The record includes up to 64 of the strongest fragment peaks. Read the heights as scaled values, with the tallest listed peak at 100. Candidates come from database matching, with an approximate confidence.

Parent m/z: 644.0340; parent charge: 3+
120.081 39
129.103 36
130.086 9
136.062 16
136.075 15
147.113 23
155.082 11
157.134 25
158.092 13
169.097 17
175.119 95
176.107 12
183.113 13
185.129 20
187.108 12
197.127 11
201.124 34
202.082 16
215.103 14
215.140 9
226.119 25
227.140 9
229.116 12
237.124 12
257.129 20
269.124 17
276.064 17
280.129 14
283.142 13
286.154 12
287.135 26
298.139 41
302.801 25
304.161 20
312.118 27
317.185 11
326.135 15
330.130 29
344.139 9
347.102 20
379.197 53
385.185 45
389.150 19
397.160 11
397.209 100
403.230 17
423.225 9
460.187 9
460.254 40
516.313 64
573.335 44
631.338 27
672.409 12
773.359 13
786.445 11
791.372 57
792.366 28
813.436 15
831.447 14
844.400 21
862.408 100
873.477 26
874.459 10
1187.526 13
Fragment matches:
m/z 175.119: y1
m/z 573.335: y5
m/z 460.254: y4
m/z 631.338: b6
m/z 287.135: y2-17
m/z 873.477: y8
m/z 157.134: a2
m/z 185.129: b2
m/z 304.161: y2
m/z 403.230: y3
m/z 813.436: b8-18
m/z 831.447: b8
m/z 158.092: y1-17
m/z 286.154: y2-18
m/z 672.409: y6
m/z 786.445: y7
Best candidate: ALTAHHTVLISNVIGVER (confident, 99%)
PTMs: none; Calculated mass: 1929.0796 Da; Protein match: Biosynthetic arginine decarboxylase (speA, B4F1A4); Residues: 340-357

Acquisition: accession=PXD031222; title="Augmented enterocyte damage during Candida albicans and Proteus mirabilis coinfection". The study's record names Candida albicans and Proteus mirabilis HI4320. Experimental condition: strain: HI4320; medium: KBM cell culture medium; treatment: none (unconditioned medium); time: 5 h. The digestion used trypsin. Measurements were performed with Q Exactive HF as the instrument.